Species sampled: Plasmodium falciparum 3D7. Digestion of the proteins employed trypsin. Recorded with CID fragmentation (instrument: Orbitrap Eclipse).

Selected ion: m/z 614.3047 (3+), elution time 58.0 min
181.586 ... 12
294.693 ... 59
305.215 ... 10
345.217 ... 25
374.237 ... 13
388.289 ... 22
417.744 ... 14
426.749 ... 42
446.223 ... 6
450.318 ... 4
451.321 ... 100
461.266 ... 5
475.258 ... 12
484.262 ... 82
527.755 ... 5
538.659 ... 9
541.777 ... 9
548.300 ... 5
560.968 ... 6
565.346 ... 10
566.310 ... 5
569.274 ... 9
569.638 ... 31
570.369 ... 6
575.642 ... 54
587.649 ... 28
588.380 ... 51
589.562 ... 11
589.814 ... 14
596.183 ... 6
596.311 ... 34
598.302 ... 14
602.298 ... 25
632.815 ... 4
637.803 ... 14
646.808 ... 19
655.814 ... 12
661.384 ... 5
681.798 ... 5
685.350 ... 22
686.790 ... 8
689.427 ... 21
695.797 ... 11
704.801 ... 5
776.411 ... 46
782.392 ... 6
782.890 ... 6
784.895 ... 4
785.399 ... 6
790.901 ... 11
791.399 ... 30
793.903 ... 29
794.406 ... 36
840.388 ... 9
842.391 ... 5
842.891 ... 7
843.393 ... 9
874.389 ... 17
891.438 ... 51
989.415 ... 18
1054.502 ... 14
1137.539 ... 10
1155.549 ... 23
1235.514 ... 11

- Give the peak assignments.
  294.693 = y2++, 305.215 = whole tag, 345.217 = y3++, 417.744 = y4-H2O++, 426.749 = y4++, 451.321 = y1+, 461.266 = b2-H3PO4+, 475.258 = y5-H2O++, 484.262 = y5++, 541.777 = y6++, 548.300 = b3-H3PO4+, 570.369 = y2-H2O+, 588.380 = y2+, 646.808 = b9-H3PO4++, 661.384 = b4-H3PO4+, 685.350 = y9++, 686.790 = b9-H2O++, 689.427 = y3+, 695.797 = b9++, 776.411 = b5-H3PO4+, 874.389 = b5+, 891.438 = b6-H3PO4+, 989.415 = b6+, 1054.502 = b7-H3PO4+, 1155.549 = b8-H3PO4+, 1235.514 = b8-H2O+

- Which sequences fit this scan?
  [+304.2071]-S[+79.9663]SSLDDYTHK[+304.2071] (0.98)

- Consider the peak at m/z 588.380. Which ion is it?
  m/z 588.380 is identified as y2+, representing the last 2 residues (HK), charge 1+.

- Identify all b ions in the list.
  b5, b6 and b9.

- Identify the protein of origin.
  phosphatidate phosphatase (PF3D7_0303200, O77317), residues 658 to 667.

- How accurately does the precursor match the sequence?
  Expected m/z 614.3040; deviation +1.2 ppm.